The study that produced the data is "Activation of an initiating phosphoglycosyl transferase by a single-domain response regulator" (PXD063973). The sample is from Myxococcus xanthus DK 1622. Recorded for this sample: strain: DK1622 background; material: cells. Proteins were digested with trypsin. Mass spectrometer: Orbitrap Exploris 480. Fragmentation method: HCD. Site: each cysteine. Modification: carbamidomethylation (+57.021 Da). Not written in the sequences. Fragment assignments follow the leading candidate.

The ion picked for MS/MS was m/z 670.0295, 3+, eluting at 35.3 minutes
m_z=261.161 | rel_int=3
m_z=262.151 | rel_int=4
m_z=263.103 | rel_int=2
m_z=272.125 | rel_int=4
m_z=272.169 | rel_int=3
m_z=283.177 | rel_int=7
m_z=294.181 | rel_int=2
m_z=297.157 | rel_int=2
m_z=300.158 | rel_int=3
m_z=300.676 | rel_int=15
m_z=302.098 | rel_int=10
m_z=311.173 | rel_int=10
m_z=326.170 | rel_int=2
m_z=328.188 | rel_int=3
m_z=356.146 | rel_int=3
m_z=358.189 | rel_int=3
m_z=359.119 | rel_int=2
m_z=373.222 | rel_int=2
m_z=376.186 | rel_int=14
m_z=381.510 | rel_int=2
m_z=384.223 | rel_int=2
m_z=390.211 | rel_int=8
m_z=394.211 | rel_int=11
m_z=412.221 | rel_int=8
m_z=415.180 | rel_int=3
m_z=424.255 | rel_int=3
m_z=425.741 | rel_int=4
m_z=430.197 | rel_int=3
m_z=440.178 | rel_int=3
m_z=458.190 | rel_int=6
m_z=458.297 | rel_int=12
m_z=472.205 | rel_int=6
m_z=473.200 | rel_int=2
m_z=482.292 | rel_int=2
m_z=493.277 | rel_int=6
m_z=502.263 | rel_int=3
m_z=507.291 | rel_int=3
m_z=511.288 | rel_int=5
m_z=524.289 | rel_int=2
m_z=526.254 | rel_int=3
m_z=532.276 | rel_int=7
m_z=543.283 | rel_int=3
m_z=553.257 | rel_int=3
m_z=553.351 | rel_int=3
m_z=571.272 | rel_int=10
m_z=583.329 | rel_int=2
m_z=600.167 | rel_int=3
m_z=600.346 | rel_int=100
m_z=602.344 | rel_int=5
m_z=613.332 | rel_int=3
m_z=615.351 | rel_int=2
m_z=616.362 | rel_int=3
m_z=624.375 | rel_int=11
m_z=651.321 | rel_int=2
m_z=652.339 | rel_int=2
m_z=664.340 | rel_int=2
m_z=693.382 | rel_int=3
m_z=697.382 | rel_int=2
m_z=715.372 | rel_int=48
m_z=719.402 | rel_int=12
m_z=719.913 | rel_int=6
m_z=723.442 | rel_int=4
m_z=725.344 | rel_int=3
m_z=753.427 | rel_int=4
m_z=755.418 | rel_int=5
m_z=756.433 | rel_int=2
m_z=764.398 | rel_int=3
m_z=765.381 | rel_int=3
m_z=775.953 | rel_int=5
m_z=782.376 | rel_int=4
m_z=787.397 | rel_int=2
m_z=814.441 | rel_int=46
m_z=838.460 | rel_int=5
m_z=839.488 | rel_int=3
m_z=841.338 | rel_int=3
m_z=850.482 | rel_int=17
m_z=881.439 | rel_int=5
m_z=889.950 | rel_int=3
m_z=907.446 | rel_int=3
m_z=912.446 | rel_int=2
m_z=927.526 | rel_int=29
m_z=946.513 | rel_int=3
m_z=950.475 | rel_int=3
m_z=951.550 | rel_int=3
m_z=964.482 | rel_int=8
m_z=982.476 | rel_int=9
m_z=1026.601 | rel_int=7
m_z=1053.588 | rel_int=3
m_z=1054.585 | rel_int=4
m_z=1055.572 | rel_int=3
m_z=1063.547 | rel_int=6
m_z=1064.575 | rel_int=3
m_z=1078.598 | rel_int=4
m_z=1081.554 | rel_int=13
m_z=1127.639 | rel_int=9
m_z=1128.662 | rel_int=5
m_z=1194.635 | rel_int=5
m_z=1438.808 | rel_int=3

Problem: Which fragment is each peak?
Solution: [(262.151, "y2"), (390.211, "y3"), (600.346, "y5"), (300.676, "y5++"), (715.372, "y6"), (358.189, "y6++"), (814.441, "y7"), (927.526, "y8"), (1026.601, "y9"), (1127.639, "y10"), (719.402, "y14++"), (775.953, "y15++"), (272.125, "b3"), (458.190, "b5"), (571.272, "b6"), (725.344, "b8"), (782.376, "b9"), (881.439, "b10"), (982.476, "b11"), (1081.554, "b12"), (1194.635, "b13"), (583.329, "y5-NH3"), (440.178, "b5-H2O"), (553.257, "b6-H2O"), (964.482, "b11-H2O"), (1063.547, "b12-H2O"), (302.098, "internal-DGE"), (311.173, "internal-PGGV"), (326.170, "internal-DPL"), (328.188, "internal-LVD"), (412.221, "internal-PGGVT"), (415.180, "internal-DGEL"), (511.288, "internal-PGGVTV")]

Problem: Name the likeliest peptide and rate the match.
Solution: GVDGELPGGVTVLVDPLQSR
ID confidence: high, 99%

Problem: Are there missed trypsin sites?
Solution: No missed sites.

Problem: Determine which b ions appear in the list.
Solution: b3, b5, b6, b8, b9, b10, b11, b12 and b13.

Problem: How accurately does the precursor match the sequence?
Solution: By calculation the m/z is 670.0285, which means an error of +1.5 ppm.